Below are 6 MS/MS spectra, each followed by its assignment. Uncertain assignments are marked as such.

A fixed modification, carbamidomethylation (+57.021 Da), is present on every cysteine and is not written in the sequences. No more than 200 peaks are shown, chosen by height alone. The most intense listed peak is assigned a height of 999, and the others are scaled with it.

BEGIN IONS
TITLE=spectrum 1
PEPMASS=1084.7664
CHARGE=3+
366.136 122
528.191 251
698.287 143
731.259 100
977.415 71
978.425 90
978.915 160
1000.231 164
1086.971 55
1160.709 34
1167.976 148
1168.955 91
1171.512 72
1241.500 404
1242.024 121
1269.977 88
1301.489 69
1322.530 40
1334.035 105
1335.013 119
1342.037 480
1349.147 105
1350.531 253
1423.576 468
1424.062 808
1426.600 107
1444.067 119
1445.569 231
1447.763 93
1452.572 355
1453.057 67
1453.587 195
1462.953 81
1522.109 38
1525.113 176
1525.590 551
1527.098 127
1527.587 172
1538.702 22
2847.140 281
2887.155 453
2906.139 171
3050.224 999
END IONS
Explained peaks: no ion series assigned
Possible identities: unidentified
Observed mass: 3251.277 Da

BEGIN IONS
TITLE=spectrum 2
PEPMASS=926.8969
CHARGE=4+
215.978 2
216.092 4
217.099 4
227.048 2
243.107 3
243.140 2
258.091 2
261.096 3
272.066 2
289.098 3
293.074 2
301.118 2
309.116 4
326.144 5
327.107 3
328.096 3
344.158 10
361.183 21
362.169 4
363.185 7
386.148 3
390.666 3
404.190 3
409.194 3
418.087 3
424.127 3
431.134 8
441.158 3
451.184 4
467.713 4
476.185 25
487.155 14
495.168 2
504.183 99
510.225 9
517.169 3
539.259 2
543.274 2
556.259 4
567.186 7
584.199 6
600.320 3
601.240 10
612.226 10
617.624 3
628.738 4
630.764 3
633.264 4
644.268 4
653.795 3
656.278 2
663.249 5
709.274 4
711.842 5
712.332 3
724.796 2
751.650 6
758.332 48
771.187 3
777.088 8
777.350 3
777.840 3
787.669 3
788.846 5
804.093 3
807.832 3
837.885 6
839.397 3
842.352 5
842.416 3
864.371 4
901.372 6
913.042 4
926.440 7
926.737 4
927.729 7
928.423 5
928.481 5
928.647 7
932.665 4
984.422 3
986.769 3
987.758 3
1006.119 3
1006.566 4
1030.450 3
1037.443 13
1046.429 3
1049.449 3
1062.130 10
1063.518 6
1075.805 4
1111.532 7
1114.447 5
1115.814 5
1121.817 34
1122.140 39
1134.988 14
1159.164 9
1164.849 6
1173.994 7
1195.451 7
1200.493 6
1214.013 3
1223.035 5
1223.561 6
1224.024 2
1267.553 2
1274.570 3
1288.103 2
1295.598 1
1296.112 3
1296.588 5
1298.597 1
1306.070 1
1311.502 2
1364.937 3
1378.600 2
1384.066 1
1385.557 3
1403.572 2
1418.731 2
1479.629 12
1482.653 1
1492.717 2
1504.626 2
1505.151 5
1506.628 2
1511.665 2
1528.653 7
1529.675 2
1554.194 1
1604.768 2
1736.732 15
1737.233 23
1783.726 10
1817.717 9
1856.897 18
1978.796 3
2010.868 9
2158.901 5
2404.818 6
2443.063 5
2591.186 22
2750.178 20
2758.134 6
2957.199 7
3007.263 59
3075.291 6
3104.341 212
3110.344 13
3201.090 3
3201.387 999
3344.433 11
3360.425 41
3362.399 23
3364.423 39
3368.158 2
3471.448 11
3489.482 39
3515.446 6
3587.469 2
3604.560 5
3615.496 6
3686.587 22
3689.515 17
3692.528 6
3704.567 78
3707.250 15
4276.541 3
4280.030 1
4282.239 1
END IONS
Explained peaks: 404.19 = y3 +CPK, 758.33 = y6 +PPC, 1111.53 = y9 +PQK, 1528.65 = y12 +PCC, 510.23 = y12+++, 617.62 = y15+++ +PPK, 2010.87 = y16 +C, 1295.60 = y21++, 2750.18 = y22 +C, 3007.26 = y24 +PC, 3104.34 = y25 +P, 3201.39 = y26 +P, 3489.48 = y28 +QC, 344.16 = b3 +TNQ, 504.18 = b4 +C, 601.24 = b5 +P, 3344.43 = y27-NH3, 1736.73 = y28-NH3++, 326.14 = b3-H2O, 487.16 = b4-NH3, 1195.45 = b10-NH3, 2158.90 = b18-H2O, 3704.57 = p, 243.11 = NQ internal, 258.09 = CP internal, 289.10 = QC internal, 386.15 = QCP internal, 612.23 = PPPCC internal, 1737.23 = y28-NH3++ 13C
Possible identities: {"TNQCPPPCCPPKPCCPPKPCCPQKPPCCPK": "60%"}
Observed mass: 3703.558 Da

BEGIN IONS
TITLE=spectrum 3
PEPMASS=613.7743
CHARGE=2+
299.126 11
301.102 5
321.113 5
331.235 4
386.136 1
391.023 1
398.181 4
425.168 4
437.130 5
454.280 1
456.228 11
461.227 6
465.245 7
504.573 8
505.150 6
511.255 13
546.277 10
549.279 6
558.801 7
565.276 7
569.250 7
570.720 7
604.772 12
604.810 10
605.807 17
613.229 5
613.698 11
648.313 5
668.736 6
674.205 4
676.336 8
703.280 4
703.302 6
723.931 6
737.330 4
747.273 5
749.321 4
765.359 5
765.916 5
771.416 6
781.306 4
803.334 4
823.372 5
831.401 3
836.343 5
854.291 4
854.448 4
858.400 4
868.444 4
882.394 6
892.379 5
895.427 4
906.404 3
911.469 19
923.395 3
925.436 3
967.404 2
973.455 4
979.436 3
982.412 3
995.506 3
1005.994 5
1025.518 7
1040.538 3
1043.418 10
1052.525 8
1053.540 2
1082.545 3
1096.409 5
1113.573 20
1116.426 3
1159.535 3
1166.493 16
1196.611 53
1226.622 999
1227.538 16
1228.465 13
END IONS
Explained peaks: no ion series assigned
Possible identities: unknown
Observed mass: 1225.534 Da

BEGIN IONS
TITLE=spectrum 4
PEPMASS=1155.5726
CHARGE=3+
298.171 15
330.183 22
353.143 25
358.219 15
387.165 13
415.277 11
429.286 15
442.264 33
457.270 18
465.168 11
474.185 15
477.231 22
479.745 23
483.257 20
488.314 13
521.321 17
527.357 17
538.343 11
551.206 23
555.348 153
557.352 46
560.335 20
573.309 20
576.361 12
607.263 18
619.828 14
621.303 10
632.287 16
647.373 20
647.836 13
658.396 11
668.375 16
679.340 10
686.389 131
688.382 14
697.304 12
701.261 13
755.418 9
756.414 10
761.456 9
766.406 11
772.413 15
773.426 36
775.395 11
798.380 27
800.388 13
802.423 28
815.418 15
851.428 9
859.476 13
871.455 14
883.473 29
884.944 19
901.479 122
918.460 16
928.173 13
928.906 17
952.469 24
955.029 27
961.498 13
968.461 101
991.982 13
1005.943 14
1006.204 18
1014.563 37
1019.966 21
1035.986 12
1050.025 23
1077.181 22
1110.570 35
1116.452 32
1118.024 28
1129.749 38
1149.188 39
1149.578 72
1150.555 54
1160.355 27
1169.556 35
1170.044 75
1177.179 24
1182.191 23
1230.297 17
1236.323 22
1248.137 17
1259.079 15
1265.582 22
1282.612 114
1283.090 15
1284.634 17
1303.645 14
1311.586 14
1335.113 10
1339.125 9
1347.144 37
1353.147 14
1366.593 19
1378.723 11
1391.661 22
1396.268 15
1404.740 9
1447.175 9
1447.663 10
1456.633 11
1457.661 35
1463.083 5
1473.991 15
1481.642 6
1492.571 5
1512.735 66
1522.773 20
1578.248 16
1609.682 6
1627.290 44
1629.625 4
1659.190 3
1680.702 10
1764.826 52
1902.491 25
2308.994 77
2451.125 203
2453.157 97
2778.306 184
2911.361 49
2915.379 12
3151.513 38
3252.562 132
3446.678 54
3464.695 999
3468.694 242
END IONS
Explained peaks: 560.34 = y5, 647.37 = y6 +S, 1764.83 = y16, 2451.13 = y23, 1282.61 = y24++ +I, 3151.51 = y29, 3252.56 = y30 +T, 442.26 = b4, 555.35 = b5 +L, 686.39 = b6 +M, 773.43 = b7 +S, 901.48 = b8 +Q, 1014.56 = b9 +I, 1353.15 = b25++, 1447.18 = y27-NH3++, 668.38 = b6-H2O, 755.42 = b7-H2O, 883.47 = b8-H2O, 527.36 = a5, 658.40 = a6, 1149.58 = p-H2O+++, 3464.70 = p, 474.19 = PSDSS internal
Possible identities: {"IVTQLMSQINPSDSSVGHSDTYQSELSNTVVK": "90%"}
Modified residues: none | Error: +5.3 ppm | Backbone bonds with an ion: 12 of 31 | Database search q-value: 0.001 | Observed mass: 3463.696 Da | Stretches of unproven order: I1-V2, N10-V16, G17-E25, N28-K32

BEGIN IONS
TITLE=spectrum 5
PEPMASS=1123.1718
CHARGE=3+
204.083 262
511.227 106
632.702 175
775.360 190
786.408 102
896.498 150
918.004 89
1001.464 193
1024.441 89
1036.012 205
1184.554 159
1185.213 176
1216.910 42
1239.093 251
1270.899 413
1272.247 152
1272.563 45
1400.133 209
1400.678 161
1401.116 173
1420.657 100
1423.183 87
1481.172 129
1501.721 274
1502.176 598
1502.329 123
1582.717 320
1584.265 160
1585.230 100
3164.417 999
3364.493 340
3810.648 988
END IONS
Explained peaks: no ion series assigned
Possible identities: not identified
Observed mass: 3366.494 Da

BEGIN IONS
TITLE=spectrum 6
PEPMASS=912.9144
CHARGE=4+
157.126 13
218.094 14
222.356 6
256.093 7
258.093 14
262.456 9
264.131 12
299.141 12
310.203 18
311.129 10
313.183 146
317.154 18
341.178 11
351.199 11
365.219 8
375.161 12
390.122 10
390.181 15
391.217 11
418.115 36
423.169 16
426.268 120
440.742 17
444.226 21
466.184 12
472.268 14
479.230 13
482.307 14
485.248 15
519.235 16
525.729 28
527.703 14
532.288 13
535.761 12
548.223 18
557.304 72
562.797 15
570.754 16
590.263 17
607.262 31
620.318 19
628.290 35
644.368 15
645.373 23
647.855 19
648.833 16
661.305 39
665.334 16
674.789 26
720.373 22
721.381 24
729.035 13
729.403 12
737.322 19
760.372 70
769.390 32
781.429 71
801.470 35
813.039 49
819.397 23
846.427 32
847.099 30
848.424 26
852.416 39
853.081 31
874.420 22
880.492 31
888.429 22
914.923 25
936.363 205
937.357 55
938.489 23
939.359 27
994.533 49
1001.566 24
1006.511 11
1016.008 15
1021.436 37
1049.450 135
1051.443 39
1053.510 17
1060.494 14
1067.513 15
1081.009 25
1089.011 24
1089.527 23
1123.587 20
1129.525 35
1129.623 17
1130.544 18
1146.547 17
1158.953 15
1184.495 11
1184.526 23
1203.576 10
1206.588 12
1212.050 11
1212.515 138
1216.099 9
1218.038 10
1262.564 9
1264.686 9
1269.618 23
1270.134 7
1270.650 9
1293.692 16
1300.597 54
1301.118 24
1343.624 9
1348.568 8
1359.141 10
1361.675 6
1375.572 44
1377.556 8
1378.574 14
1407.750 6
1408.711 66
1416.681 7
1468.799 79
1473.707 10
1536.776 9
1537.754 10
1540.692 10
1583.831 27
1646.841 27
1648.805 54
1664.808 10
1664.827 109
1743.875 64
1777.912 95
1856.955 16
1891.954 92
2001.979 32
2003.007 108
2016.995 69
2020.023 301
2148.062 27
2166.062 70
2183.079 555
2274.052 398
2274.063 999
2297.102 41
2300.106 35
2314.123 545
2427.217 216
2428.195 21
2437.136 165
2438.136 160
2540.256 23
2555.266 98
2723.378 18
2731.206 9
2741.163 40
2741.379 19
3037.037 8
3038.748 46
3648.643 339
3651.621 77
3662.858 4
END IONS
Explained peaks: 1468.80 = y11, 1583.83 = y12 +D, 1743.88 = y13 +C, 1856.96 = y14 +L, 2017.00 = y15 +C, 1089.01 = y16++ +C, 2274.06 = y17 +P, 2437.14 = y18 +Y, 813.04 = y18+++, 1300.60 = y19++ +Y, 548.22 = b5, 661.31 = b6 +L, 936.36 = b8 +CD, 1049.45 = b9 +L, 1212.52 = b10 +Y, 1375.57 = b11 +Y, 644.37 = y10-H2O++, 3648.64 = p, 2438.14 = y18 13C
Possible identities: {"SRSCGLCDLYYPCCLCDYKLYCLRPSLR": "90%"}
Modified residues: only the fixed ones | Error: +0.3 ppm | Backbone bonds with an ion: 12 of 27 | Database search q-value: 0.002 | Observed mass: 3647.628 Da | Stretches of unproven order: S1-G5, C7-D8, Y18-R28

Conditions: The sample was obtained from Mus musculus. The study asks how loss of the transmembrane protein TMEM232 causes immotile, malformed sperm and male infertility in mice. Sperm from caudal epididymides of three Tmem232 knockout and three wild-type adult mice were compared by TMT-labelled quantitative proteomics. The peptides result from digestion with trypsin. The mass spectrometer was timsTOF Pro. Note that fragments of known charge are reported as if singly charged.